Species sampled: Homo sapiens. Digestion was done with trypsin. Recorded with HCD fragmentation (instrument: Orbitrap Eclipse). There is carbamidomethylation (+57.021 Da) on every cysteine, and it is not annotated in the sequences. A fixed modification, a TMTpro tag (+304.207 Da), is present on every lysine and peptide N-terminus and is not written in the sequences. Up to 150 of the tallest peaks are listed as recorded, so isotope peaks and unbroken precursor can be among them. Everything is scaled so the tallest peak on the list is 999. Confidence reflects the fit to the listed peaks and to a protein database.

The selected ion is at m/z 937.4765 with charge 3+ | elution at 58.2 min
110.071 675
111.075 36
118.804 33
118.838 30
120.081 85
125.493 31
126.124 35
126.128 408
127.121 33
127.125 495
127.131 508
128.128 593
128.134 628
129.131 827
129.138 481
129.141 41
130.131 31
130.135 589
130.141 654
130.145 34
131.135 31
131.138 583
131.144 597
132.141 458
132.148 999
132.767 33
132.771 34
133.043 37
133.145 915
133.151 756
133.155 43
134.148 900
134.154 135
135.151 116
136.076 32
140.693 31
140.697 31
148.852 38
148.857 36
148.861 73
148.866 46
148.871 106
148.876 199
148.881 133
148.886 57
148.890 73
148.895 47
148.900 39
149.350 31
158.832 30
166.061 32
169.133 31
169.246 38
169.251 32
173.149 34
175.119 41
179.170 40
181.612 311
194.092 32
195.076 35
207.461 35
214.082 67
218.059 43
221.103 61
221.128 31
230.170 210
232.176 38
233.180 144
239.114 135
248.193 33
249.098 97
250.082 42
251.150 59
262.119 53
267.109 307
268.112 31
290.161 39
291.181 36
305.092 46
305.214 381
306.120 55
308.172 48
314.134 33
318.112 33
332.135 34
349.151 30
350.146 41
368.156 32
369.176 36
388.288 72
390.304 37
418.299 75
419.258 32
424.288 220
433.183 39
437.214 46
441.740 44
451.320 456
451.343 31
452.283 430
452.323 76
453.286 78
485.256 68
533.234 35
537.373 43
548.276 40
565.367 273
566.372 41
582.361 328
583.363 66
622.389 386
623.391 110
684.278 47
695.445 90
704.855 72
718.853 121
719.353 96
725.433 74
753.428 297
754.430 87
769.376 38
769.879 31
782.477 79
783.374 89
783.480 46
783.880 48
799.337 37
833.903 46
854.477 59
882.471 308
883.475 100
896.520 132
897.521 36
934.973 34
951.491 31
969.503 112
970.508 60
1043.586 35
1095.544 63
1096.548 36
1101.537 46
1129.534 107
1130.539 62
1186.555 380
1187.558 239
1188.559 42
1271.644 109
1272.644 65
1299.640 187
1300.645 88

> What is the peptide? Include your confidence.
#1 FLGMESCGIHETTFNSIMK [0.99]

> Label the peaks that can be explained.
m/z 110.071: immonium H
m/z 111.075: immonium H 13C
m/z 120.081: immonium F
m/z 126.124: reporter
m/z 126.128: reporter
m/z 127.121: reporter
m/z 127.125: reporter
m/z 127.131: reporter
m/z 128.128: reporter
m/z 128.134: reporter
m/z 129.131: reporter
m/z 129.138: reporter
m/z 129.141: reporter
m/z 130.131: reporter
m/z 130.135: reporter
m/z 130.141: reporter
m/z 130.145: reporter
m/z 131.135: reporter
m/z 131.138: reporter
m/z 131.144: reporter
m/z 132.141: reporter
m/z 132.148: reporter
m/z 133.043: immonium C(cam)
m/z 133.145: reporter
m/z 133.151: reporter
m/z 133.155: reporter
m/z 134.148: reporter
m/z 134.154: reporter
m/z 135.151: reporter
m/z 218.059: int(CG)
m/z 239.114: int(HE-CO)
m/z 249.098: int(HE-H2O)
m/z 251.150: int(IH)
m/z 262.119: int(FN)
m/z 267.109: int(HE)
m/z 268.112: int(HE) 13C
m/z 305.092: int(SCG)
m/z 305.214: whole tag
m/z 308.172: int(GIH)
m/z 318.112: int(GME)
m/z 349.151: int(FNS)
m/z 350.146: int(HET-H2O)
m/z 368.156: int(HET)
m/z 424.288: a1
m/z 437.214: int(GIHE)
m/z 451.320: y1
m/z 452.283: b1
m/z 452.323: y1 13C
m/z 453.286: b1 13C
m/z 537.373: a2
m/z 565.367: b2
m/z 566.372: b2 13C
m/z 582.361: y2
m/z 583.363: y2 13C
m/z 622.389: b3
m/z 623.391: b3 13C
m/z 695.445: y3
m/z 718.853: b10 2+
m/z 719.353: b10 2+ 13C
m/z 725.433: a4
m/z 753.428: b4
m/z 754.430: b4 13C
m/z 782.477: y4
m/z 783.374: b11 2+
m/z 783.480: y4 13C
m/z 783.880: b11 2+ 13C
m/z 833.903: b12 2+
m/z 854.477: a5
m/z 882.471: b5
m/z 883.475: b5 13C
m/z 896.520: y5
m/z 897.521: y5 13C
m/z 951.491: b6-H2O
m/z 969.503: b6
m/z 970.508: b6 13C
m/z 1043.586: y6
m/z 1101.537: a7
m/z 1129.534: b7
m/z 1130.539: b7 13C
m/z 1186.555: b8
m/z 1187.558: b8 13C
m/z 1188.559: b8 13C2
m/z 1271.644: a9
m/z 1272.644: a9 13C
m/z 1299.640: b9
m/z 1300.645: b9 13C

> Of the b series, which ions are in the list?
b1, b2, b3, b4, b5, b6, b7, b8, b9, b10, b11 and b12.

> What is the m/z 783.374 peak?
m/z 783.374 is due to b11 2+, that is, the first 11 residues (FLGMESCGIHE), charge 2+.

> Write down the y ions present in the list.
y1, y2, y3, y4, y5 and y6.

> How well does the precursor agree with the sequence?
Against the calculated m/z of 937.4772, the error is -0.8 ppm.